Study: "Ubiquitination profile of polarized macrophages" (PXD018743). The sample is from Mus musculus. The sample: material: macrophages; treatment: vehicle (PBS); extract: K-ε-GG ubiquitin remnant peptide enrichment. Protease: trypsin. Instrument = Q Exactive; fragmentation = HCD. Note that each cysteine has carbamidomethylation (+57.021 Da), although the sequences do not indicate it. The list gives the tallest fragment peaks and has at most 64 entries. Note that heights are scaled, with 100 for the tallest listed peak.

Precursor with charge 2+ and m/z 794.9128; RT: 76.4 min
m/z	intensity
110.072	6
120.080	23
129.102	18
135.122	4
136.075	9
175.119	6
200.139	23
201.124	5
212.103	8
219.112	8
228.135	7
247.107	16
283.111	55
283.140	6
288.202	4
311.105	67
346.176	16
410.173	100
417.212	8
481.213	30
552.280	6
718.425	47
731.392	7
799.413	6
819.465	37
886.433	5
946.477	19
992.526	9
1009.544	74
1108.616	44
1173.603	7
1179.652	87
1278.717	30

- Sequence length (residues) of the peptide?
  The peptide is 13 residues long.

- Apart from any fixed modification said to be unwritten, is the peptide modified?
  Yes, record oxidation on M1 and oxidation to kynurenine on W6.

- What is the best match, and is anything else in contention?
  M(ox)YVAVW(kyn)TPYGILR (90%)

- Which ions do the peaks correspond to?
  m/z 175.119: y1
m/z 288.202: y2
m/z 718.425: y6
m/z 819.465: y7
m/z 1009.544: y8
m/z 1108.616: y9
m/z 1179.652: y10
m/z 1278.717: y11
m/z 311.105: b2
m/z 410.173: b3
m/z 481.213: b4
m/z 992.526: y8-NH3
m/z 247.107: b2-CH4SO
m/z 346.176: b3-CH4SO
m/z 417.212: b4-CH4SO
m/z 283.111: a2
m/z 136.075: imm. Y

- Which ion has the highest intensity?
  The identity of the m/z 410.173 peak is b3: the first 3 residues (MYV), charge 1+.

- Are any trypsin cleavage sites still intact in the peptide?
  Missed sites: 0.

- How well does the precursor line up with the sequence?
  That is an error of -0.6 ppm, since the calculated m/z is 794.9132.

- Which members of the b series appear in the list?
  b2, b3 and b4.